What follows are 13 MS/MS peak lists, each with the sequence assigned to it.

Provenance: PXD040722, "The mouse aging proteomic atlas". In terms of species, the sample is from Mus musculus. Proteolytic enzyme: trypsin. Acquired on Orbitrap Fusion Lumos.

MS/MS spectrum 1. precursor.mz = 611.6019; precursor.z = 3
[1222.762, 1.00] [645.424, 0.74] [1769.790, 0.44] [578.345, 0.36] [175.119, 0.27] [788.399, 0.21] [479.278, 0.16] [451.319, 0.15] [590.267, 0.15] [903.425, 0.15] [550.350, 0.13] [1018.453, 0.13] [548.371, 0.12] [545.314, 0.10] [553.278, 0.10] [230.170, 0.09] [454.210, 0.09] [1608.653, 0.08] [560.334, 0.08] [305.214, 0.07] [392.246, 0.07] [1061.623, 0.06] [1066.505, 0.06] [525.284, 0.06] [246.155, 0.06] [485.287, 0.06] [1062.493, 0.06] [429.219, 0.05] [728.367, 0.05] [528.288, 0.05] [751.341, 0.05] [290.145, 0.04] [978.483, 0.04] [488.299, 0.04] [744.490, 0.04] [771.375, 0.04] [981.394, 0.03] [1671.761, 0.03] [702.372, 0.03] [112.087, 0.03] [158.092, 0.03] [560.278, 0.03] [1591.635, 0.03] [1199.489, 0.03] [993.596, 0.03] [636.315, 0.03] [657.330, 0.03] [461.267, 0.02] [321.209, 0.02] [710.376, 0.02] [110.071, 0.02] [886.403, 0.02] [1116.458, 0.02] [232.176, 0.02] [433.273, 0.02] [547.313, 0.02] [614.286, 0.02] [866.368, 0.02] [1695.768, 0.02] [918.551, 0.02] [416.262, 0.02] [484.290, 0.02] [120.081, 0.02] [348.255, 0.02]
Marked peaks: y1 = 175.119, y6 = 788.399, prec-CH4SO+++ = 590.267, y7 = 903.425, y8 = 1018.453, y4 = 545.314, b2 = 553.278, b1 = 454.210, cleaved tag = 305.214, a2 = 525.284, y3-NH3 = 429.219, y4-NH3 = 528.288, b4-CH4SO = 751.341, y2 = 290.145, y6-NH3 = 771.375, b6-CH4SO = 981.394, imm. R-NH3 = 112.087, y1-NH3 = 158.092, b3-CH4SO = 636.315, y5-NH3 = 657.330, y7-NH3 = 886.403, y9-NH3 = 1116.458, b5-CH4SO = 866.368
Match: [+304.2071]-C[+45.9877]VM[+15.9949]DDDNEVRDR (prob. 90%)

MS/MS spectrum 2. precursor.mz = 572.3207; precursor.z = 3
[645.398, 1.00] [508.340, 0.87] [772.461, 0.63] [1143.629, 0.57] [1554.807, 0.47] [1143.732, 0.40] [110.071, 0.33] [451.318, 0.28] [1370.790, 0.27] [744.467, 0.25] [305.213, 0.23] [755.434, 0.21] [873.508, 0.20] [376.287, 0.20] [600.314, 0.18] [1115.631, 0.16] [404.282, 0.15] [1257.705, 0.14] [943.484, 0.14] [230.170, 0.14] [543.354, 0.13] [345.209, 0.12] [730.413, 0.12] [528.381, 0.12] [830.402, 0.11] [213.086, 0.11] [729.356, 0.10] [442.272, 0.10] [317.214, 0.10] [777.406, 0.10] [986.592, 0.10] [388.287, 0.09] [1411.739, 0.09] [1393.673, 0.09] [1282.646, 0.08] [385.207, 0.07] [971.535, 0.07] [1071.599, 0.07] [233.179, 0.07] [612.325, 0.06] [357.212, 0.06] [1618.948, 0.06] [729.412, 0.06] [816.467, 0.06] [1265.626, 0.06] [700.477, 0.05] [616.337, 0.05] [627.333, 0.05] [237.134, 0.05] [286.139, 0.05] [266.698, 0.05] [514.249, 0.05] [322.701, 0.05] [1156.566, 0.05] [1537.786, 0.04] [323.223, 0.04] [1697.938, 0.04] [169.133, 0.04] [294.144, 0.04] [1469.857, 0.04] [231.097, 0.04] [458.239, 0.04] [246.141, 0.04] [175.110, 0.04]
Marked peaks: b4 = 772.461, y1 = 451.318, a4 = 744.467, cleaved tag = 305.213, b4-NH3 = 755.434, y2 = 600.314, b7 = 1115.631, y5 = 943.484, b2-NH3 = 543.354, y4 = 830.402, y3 = 729.356, b6 = 986.592
Match: [+304.2071]-RVPDITEC[+45.9877]K[+304.2071] (prob. 90%)

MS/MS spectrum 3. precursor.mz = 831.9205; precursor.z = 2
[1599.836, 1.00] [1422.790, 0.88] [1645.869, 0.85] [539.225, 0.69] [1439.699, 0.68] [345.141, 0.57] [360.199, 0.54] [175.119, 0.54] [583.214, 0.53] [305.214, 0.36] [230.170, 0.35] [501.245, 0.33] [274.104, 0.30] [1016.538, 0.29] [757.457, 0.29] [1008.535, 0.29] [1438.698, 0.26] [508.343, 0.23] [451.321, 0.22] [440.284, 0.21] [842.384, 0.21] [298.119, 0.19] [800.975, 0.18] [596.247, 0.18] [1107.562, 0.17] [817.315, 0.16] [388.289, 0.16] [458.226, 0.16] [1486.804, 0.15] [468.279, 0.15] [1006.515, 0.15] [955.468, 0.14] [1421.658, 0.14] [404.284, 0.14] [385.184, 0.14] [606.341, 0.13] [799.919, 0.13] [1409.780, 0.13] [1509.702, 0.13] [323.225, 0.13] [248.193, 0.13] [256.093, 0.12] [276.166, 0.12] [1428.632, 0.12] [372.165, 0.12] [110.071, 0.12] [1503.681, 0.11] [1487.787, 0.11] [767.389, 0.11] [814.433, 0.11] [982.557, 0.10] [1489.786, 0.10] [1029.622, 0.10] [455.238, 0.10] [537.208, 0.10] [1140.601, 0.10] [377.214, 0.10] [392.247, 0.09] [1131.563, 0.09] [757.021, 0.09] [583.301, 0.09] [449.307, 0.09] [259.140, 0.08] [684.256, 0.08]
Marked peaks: y1 = 175.119, cleaved tag = 305.214, y10-CH4SO = 1016.538, y7-CH4SO = 757.457, a1 = 440.284, b5 = 842.384, b1 = 468.279, b6 = 955.468, prec-CH4SO++ = 799.919, y2 = 276.166, y3 = 377.214, y11-CH4SO = 1131.563, b2 = 583.301, y2-NH3 = 259.140
Match: [TMTpro]-YDGSDLIAM[Oxidation]TTR (prob. 90%)
Modified residues: a TMTpro tag on the N-terminus and oxidation on M9
Mass error: +0.6 ppm

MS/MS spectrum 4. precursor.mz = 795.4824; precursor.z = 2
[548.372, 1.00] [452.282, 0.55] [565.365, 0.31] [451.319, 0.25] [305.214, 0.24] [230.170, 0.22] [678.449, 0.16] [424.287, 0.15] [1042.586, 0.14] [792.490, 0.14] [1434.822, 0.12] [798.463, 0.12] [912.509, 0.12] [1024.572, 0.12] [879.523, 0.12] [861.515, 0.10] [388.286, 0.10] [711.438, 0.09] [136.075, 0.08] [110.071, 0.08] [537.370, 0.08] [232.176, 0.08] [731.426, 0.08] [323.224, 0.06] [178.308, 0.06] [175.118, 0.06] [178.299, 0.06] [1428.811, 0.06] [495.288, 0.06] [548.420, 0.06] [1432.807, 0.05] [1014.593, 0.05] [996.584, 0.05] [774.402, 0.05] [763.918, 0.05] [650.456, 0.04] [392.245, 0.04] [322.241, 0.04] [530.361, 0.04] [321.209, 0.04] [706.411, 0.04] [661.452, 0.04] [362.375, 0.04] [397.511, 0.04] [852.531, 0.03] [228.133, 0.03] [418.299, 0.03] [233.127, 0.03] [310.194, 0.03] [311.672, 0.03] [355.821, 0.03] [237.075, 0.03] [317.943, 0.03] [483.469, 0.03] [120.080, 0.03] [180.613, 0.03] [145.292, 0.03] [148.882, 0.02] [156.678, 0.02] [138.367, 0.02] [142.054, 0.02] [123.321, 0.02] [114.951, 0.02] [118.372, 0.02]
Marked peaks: y2 = 548.372, b1 = 452.282, b2 = 565.365, y1 = 451.319, cleaved tag = 305.214, b3 = 678.449, a1 = 424.287, b6 = 1042.586, b4 = 792.490, y4 = 798.463, y5 = 912.509, b6-H2O = 1024.572, b5 = 879.523, b5-H2O = 861.515, y3 = 711.438, imm. Y = 136.075, a2 = 537.370, a6 = 1014.593, a3 = 650.456, y2-H2O = 530.361, int IN = 228.133, imm. F = 120.080
Match: [TMTpro]-FIINSYPK[TMTpro] (prob. 99%)
Modified residues: a TMTpro tag on the N-terminus and a TMTpro tag on K8
Mass error: +1.8 ppm

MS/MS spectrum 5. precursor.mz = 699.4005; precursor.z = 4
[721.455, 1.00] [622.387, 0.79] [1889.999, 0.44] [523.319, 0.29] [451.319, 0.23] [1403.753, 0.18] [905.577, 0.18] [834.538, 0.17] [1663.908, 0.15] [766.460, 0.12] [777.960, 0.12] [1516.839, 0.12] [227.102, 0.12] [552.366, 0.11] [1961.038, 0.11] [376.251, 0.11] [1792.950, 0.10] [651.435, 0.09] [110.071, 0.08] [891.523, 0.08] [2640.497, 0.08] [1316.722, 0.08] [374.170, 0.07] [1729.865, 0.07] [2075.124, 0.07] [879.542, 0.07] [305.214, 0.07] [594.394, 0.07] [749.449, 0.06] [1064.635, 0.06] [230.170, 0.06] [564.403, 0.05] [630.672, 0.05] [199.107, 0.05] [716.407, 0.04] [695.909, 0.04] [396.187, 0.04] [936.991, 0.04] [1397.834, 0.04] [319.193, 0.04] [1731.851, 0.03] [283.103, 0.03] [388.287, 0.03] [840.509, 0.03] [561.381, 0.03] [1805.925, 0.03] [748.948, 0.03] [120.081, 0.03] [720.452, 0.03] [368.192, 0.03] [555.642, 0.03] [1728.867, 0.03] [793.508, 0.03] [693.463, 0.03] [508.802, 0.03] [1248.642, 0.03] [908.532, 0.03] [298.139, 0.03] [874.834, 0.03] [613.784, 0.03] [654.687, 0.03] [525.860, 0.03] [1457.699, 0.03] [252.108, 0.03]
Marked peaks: b4 = 721.455, b3 = 622.387, y13 = 1889.999, b2 = 523.319, y1 = 451.319, y9 = 1403.753, b6 = 905.577, b5 = 834.538, y11 = 1663.908, y10 = 1516.839, int PE = 227.102, y2 = 552.366, y14 = 1961.038, b1 = 376.251, y12 = 1792.950, imm. H = 110.071, y8 = 1316.722, int PEF = 374.170, cleaved tag = 305.214, a3 = 594.394, y6 = 1064.635, y13+++ = 630.672, int PE-CO = 199.107, y13-NH3++ = 936.991, imm. F = 120.081, y4 = 793.508, a4 = 693.463, y5 = 908.532, int APE = 298.139
Match: [TMTpro]-AFVVLAPEFLSHDRDQLTK[TMTpro] (prob. 99%)
Modified residues: a TMTpro tag on the N-terminus and a TMTpro tag on K19
Mass error: +1.9 ppm

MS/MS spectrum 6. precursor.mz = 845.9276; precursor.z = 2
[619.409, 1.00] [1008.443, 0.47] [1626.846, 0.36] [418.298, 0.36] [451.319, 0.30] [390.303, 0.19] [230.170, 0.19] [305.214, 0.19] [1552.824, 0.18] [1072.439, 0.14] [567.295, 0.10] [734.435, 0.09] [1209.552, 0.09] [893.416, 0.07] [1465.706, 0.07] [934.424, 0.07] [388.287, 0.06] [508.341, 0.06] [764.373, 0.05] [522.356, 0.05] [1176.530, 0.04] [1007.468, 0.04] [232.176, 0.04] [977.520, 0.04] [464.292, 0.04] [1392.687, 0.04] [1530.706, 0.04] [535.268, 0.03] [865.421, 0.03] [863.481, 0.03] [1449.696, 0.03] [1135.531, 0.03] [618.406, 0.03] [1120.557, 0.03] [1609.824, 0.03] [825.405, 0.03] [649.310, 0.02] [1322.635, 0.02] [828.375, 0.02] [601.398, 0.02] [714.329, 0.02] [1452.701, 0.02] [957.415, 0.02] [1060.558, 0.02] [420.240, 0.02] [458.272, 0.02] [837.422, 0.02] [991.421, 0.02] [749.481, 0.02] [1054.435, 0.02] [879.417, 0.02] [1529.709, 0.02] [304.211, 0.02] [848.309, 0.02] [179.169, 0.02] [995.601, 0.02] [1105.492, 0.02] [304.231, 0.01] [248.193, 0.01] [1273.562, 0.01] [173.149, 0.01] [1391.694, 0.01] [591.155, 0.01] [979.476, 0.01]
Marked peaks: y3 = 619.409, b6-CH4SO = 1008.443, b1 = 418.298, y1 = 451.319, a1 = 390.303, cleaved tag = 305.214, b6 = 1072.439, b2 = 567.295, y4 = 734.435, y8-CH4SO = 1209.552, b5-CH4SO = 893.416, b4-CH4SO = 764.373, y2 = 522.356, b8-CH4SO = 1176.530, y6 = 977.520, y5 = 863.481, b4 = 828.375, y3-H2O = 601.398, b3 = 714.329, b5 = 957.415, y7-CH4SO = 1060.558, b6-H2O = 1054.435, b7-CH4SO = 1105.492, y8 = 1273.562
Match: [+304.2071]-IC[+45.9877]M[+15.9949]NEDPAK[+304.2071] (prob. 90%)

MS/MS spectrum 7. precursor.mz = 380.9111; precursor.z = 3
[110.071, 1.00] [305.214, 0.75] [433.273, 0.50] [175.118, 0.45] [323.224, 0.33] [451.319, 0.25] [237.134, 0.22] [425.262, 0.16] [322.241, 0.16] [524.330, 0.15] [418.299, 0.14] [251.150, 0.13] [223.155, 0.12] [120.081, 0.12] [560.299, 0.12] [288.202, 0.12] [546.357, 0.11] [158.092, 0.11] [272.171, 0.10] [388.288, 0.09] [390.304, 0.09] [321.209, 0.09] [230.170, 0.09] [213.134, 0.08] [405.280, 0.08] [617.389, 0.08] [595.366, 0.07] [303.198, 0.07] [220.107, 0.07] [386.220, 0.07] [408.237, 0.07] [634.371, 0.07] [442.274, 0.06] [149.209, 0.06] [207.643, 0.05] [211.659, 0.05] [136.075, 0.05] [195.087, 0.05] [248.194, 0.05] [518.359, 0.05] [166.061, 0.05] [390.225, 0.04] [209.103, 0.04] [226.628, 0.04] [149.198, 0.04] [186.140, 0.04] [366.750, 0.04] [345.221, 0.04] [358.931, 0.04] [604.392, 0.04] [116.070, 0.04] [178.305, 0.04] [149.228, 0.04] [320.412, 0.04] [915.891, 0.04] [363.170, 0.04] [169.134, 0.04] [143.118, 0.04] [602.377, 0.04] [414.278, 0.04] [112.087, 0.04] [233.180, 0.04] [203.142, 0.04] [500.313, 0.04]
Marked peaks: imm. H = 110.071, cleaved tag = 305.214, b1 = 433.273, y1 = 175.118, int VH = 237.134, y3 = 425.262, y4 = 524.330, int HL = 251.150, int HL-CO = 223.155, y2 = 288.202, b2 = 546.357, y1-NH3 = 158.092, y3++ = 213.134, a1 = 405.280, b3 = 617.389, y5 = 595.366, y3-NH3 = 408.237, a2 = 518.359, imm. R-NH3 = 112.087
Match: [TMTpro]-QLAVHLR (prob. 99%)
Modified residues: a TMTpro tag on the N-terminus
Mass error: +1.3 ppm

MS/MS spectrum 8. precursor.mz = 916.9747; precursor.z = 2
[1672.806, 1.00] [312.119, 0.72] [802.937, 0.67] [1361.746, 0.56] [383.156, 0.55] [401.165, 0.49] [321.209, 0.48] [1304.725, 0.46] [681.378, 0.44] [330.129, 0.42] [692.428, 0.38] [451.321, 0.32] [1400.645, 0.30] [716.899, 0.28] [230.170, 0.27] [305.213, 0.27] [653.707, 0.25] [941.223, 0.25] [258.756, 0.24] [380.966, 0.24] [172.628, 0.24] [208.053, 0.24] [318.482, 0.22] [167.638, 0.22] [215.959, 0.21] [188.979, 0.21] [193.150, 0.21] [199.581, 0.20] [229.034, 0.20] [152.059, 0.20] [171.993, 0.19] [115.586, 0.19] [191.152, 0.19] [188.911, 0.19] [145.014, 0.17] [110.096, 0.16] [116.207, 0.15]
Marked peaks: b3-H2O = 312.119, y15++ = 802.937, y12 = 1361.746, b4-H2O = 383.156, b4 = 401.165, y11 = 1304.725, y12++ = 681.378, b3 = 330.129, y4 = 692.428, y1 = 451.321, y13++ = 716.899, cleaved tag = 305.213
Match: [Acetyl]-ADTAAGPGGSGTRPGSK[TMTpro] (prob. 90%)
Modified residues: acetylation on the N-terminus and a TMTpro tag on K17
Mass error: -0.0 ppm

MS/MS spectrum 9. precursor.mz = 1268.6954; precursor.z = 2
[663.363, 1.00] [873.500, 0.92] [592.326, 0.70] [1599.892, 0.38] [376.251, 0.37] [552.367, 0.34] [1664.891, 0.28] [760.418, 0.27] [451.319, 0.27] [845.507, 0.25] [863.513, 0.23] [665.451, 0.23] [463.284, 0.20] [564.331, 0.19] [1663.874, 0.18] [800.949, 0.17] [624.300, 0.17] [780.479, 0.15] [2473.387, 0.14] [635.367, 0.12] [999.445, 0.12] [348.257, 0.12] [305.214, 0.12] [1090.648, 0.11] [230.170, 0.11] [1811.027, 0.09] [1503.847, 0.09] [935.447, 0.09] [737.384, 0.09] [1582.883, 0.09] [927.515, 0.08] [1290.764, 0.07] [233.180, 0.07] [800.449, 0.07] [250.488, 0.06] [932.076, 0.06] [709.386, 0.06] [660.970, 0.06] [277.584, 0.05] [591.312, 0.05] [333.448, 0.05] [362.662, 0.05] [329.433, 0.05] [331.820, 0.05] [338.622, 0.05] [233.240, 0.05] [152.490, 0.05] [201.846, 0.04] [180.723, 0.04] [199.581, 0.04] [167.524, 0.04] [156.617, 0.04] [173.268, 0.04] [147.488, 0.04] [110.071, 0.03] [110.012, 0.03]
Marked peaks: b4 = 663.363, b6 = 873.500, b3 = 592.326, y12-CH4SO = 1599.892, b1 = 376.251, y2 = 552.367, b5 = 760.418, y1 = 451.319, a6 = 845.507, y5-CH4SO = 863.513, y3 = 665.451, b2 = 463.284, a3 = 564.331, int PPDSLN = 624.300, y4 = 780.479, a4 = 635.367, a1 = 348.257, cleaved tag = 305.214, y7-CH4SO = 1090.648, y5 = 927.515, y9-CH4SO = 1290.764
Match: [TMTpro]-ASEAPLPPDSLNIM[Oxidation]DITK[TMTpro] (prob. 99%)
Modified residues: a TMTpro tag on the N-terminus, oxidation on M14 and a TMTpro tag on K18
Mass error: +0.4 ppm

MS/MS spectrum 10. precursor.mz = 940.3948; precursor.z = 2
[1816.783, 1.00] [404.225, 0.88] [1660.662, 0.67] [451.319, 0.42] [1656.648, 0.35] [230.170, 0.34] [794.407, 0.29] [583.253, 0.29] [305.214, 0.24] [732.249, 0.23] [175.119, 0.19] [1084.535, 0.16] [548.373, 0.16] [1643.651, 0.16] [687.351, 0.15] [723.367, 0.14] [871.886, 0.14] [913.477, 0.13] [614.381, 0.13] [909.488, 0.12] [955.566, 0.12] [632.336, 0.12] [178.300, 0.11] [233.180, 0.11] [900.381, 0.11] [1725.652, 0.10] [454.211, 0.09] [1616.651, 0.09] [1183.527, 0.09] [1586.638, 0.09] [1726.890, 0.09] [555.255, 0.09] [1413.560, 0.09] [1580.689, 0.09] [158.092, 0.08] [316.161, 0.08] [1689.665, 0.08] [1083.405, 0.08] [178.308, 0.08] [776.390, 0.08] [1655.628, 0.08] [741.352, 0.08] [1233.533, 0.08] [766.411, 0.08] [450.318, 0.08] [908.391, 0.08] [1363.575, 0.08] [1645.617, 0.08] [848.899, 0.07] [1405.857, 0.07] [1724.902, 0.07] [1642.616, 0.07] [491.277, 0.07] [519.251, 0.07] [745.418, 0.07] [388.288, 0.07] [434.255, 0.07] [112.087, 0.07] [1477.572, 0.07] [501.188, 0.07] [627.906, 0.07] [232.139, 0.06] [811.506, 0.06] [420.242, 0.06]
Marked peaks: y4 = 404.225, b2 = 583.253, cleaved tag = 305.214, b3 = 732.249, y1 = 175.119, y11-CH4SO = 1084.535, y6 = 632.336, b1 = 454.211, a2 = 555.255, y1-NH3 = 158.092, y3-NH3 = 316.161, b7-CH4SO = 1083.405, y12-CH4SO = 1233.533, prec-CH4SO++ = 908.391, y5 = 519.251, imm. R-NH3 = 112.087, y2 = 232.139
Match: [+304.2071]-C[+45.9877]EC[+45.9877]PNGM[+15.9949]TLDATGR (prob. 90%)

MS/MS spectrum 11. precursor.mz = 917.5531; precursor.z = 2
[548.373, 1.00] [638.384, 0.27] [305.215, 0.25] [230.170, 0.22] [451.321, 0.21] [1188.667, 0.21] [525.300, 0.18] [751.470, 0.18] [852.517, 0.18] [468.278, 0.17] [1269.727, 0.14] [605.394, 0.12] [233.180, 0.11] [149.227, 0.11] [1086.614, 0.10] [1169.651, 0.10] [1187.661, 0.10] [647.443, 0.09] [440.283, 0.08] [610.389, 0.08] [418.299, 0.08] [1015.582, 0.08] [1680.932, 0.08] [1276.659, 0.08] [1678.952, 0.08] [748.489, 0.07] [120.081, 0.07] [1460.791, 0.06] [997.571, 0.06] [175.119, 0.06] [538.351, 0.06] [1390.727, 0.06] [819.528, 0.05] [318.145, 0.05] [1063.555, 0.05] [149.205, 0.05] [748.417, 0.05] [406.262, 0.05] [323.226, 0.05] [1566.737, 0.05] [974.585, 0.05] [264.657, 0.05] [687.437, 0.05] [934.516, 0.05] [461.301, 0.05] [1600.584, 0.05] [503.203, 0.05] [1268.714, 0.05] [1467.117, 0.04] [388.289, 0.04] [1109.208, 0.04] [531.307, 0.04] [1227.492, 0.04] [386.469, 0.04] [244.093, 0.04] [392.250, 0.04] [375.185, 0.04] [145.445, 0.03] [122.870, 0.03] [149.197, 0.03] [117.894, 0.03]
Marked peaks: y2 = 548.373, b3 = 638.384, cleaved tag = 305.215, y1 = 451.321, b2 = 525.300, b4 = 751.470, b5 = 852.517, b1 = 468.278, b7 = 1086.614, b8-H2O = 1169.651, b8 = 1187.661, y3 = 647.443, a1 = 440.283, a3 = 610.389, b6 = 1015.582, y4 = 748.489, b6-H2O = 997.571, y5 = 819.528, b9-H2O = 1268.714
Match: [TMTpro]-YGLLTYATVPK[TMTpro] (prob. 99%)
Modified residues: a TMTpro tag on the N-terminus and a TMTpro tag on K11
Mass error: +1.1 ppm

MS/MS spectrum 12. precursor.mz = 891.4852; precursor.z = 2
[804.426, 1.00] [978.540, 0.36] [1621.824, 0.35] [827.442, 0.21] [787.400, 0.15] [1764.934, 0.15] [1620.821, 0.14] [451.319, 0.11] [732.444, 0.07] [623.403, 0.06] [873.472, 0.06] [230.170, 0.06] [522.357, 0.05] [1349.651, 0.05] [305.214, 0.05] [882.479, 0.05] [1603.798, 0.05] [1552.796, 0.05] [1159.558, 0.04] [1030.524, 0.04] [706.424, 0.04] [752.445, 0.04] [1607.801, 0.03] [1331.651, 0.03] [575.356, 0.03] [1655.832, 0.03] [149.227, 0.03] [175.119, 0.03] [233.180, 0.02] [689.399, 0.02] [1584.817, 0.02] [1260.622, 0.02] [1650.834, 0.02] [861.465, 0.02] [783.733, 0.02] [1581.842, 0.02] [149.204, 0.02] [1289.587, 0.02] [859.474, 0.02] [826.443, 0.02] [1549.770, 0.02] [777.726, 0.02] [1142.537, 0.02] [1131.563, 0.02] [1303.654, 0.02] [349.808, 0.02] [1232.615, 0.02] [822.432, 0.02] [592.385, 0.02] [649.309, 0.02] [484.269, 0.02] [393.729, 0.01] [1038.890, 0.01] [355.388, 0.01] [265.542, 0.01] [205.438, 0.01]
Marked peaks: b4 = 804.426, y6 = 978.540, b4-NH3 = 787.400, y1 = 451.319, y3 = 623.403, y2 = 522.357, cleaved tag = 305.214, prec-H2O++ = 882.479, b7 = 1159.558, b6 = 1030.524, y4 = 752.445, b9 = 1331.651, b2 = 575.356, b3 = 689.399, b8 = 1260.622, b7-NH3 = 1142.537, a7 = 1131.563, a9 = 1303.654, a8 = 1232.615
Match: [TMTpro]-NRNDPEETAK[TMTpro] (prob. 99%)
Modified residues: a TMTpro tag on the N-terminus and a TMTpro tag on K10
Mass error: -0.3 ppm

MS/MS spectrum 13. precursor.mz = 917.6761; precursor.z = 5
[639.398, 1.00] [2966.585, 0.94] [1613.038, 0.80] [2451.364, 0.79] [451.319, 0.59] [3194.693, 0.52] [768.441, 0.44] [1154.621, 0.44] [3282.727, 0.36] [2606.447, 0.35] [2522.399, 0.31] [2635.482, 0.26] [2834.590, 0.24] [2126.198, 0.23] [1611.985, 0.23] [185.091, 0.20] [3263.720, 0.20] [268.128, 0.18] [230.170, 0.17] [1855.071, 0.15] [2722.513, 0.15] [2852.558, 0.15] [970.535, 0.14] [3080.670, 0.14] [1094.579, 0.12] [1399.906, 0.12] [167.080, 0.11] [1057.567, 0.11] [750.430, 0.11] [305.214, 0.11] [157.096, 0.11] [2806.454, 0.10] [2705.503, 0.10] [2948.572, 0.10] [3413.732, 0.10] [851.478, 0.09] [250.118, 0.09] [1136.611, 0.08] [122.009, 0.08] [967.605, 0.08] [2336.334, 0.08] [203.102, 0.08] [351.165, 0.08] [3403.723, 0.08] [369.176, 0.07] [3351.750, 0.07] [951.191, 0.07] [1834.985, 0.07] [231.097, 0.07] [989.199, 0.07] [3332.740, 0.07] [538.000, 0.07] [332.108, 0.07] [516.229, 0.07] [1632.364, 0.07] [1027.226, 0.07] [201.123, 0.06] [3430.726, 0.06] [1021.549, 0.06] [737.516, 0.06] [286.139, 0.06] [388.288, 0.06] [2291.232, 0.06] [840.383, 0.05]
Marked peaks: y3 = 639.398, b18 = 2966.585, b13 = 2451.364, y1 = 451.319, b20 = 3194.693, y4 = 768.441, y8 = 1154.621, b14 = 2522.399, b15 = 2635.482, b10 = 2126.198, b6 = 1611.985, int PS = 185.091, b21-H2O = 3263.720, int PST-H2O = 268.128, b8 = 1855.071, b16 = 2722.513, y6 = 970.535, b21+++ = 1094.579, b4 = 1399.906, int PS-H2O = 167.080, y7 = 1057.567, y4-H2O = 750.430, cleaved tag = 305.214, int PS-CO = 157.096, b16-NH3 = 2705.503, b18-H2O = 2948.572, y5-H2O = 851.478, y8-H2O = 1136.611, b3 = 967.605, b12 = 2336.334, int TT = 203.102, b17+++ = 951.191, int TE = 231.097, b6+++ = 538.000, int SED = 332.108, int PSTTE = 516.229, b21-H2O++ = 1632.364, b19+++ = 1027.226, int LS = 201.123, b22 = 3430.726, b1 = 737.516, int PST = 286.139
Match: [+304.2071]-K[+304.2071]TEK[+304.2071]PDQDRDPIDALSEDLDSC[+45.9877]PSTTETSK[+304.2071] (prob. 90%)